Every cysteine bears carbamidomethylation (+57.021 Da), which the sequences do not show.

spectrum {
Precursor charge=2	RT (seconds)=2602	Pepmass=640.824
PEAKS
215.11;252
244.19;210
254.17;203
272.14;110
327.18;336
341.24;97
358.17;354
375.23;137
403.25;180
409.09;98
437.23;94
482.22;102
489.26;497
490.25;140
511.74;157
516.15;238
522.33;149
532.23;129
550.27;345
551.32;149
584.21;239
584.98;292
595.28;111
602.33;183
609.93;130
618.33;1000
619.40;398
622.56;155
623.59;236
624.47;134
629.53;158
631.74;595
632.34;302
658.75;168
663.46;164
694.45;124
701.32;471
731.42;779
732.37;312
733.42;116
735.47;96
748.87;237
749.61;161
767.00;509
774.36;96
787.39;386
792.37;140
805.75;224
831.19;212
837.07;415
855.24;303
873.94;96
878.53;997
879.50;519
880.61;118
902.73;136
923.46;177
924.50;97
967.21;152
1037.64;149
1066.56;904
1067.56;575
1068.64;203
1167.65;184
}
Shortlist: {"ITGMFLEMNPK": 0.99}
Mods: none; Chemical formula: C57H93N13O16S2; Explained intensity: 59%; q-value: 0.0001; From protein: Polyadenylate-binding protein (Tb09.211.0930, Q38E63); Observed mass: 1279.633 Da
Marked peaks: {"358.17": "y3 +NPK", "489.26": "y4 +M", "618.33": "y5 +E", "731.42": "y6 +L", "878.53": "y7 +F", "1066.56": "y9 +GM", "1167.65": "y10 +T", "215.11": "b2 +IT", "272.14": "b3 +G", "403.25": "b4 +M", "550.27": "b5 +F", "663.46": "b6 +L", "792.37": "b7 +E", "923.46": "b8 +M", "1037.64": "b9 +N", "341.24": "y3-NH3", "254.17": "b3-H2O", "532.23": "b5-H2O", "774.36": "b7-H2O", "375.23": "a4", "522.33": "a5", "244.19": "y2 or a3", "631.74": "precursor-H2O^2+", "490.25": "y4 13C", "551.32": "b5 13C", "619.40": "y5 13C", "732.37": "y6 13C", "879.50": "y7 13C", "924.50": "b8 13C", "1067.56": "y9 13C"}

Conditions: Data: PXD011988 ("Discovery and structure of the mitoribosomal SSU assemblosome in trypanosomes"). The biological source of the sample is Trypanosoma brucei brucei TREU927. The digest was prepared with trypsin. Tandem mass spectra were obtained on LTQ Orbitrap Elite. Low-resolution MS/MS; allow 0.5 m/z on fragment masses.